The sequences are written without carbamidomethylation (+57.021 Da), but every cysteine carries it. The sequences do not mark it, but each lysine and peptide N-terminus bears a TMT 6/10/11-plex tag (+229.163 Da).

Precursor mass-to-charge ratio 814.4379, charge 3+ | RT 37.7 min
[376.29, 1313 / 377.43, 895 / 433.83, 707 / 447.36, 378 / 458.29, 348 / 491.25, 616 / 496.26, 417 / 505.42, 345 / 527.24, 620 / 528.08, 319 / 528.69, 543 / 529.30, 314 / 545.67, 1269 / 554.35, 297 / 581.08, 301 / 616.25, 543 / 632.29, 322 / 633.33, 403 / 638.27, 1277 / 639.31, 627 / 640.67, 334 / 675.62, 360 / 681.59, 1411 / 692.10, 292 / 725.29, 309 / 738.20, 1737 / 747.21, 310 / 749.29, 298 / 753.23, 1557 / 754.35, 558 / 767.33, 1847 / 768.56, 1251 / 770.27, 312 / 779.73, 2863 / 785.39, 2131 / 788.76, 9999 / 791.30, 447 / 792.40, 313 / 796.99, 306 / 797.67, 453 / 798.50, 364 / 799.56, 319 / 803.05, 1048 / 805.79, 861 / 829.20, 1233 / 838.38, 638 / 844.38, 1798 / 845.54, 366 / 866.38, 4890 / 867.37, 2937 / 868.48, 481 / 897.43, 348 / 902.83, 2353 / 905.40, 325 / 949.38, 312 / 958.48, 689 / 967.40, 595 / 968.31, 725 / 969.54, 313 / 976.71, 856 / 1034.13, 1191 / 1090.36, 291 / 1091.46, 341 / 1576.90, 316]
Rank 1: GEEAHLPPVSDLTVEFDK - 0.99
Monoisotopic mass: 2440.2892 Da
Intensity explained: 48%
Bonds covered: 8 of 17
Protein: Ankyrin repeat and LEM domain-containing protein 2 (ANKLE2, Q86XL3)
Protein positions: 721-738
Taxon: Homo sapiens
Measured neutral mass: 2440.292 Da
Stretches of unproven order: G1-A4, L6-D11, T13-V14
Peak labels: y1+ at 376.29; y2+ at 491.25; b3-H2O+ at 527.24; b4+ at 616.25; y3+ at 638.27; y3+ iso1 at 639.31; b11++ at 681.59; a5+ at 725.29; b12++ at 738.20; y4-H2O+ at 749.29; b5+ at 753.23; b5+ iso1 at 754.35; y4+ at 767.33; y12++ or b13++ at 788.76; y5+ or b6+ at 866.38; b15++ at 902.83

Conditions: Sample source (organism): Homo sapiens. The sample: material: cells (streptavidin-enriched proximity-labeled proteins); genotype: doxycycline-inducible AT1R-APEX overexpression; extract: biotin-streptavidin enrichment; method: TMT multiplexed labeling, Orbitrap. The proteins were cleaved with trypsin. The fragments were produced by CID. Expect fragment mass errors of up to 0.5 m/z.